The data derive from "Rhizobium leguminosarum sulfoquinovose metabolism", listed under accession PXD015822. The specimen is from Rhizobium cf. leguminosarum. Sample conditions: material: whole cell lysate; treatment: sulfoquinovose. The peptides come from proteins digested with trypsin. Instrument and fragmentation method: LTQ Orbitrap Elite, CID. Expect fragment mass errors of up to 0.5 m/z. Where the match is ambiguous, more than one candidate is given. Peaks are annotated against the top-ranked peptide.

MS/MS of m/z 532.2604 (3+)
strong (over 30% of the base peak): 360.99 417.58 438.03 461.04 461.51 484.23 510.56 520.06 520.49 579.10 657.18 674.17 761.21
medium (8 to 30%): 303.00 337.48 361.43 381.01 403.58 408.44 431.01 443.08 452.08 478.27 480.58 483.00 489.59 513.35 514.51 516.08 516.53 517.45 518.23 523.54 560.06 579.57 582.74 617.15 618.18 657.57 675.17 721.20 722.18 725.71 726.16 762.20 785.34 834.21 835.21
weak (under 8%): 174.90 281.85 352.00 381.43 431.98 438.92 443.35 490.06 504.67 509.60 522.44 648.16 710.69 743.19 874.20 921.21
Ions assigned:
ion	m/z
y13^3	484.23
y6	674.17
b8^2	417.58
b9^2	461.04
y7	761.21
y11^2	579.10
y12^2	657.18
b4 or y8^2	438.03
b7^2	360.99
y5	617.15
b9-18^2	452.08
y6+i	675.17
y13^2	725.71
b8	834.21
b10^2	489.59
y7+i	762.20
b10-18^2	480.58
y3	431.01
b11^2	518.23
b12^2	582.74
y14^3	513.35
y7^2	381.01
b7	721.20
y4	560.06
y5+i	618.18
b7+i	722.18
b8+i	835.21
y2	303.00
b9	921.21
y8	874.20
y1	174.90
y12-18^2	648.16
b3	281.85
y3+i	431.98
y7-18	743.19
b7-18^2	352.00
b14^2	710.69
Likeliest peptide: GSHRPGELSGGEQQR 99%
Modified residues: none
Formula: C63H103N25O24
Precursor mass error: -0.9 ppm
Bonds covered: 12 of 14
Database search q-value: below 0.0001
Precursor neutral mass: 1593.759 Da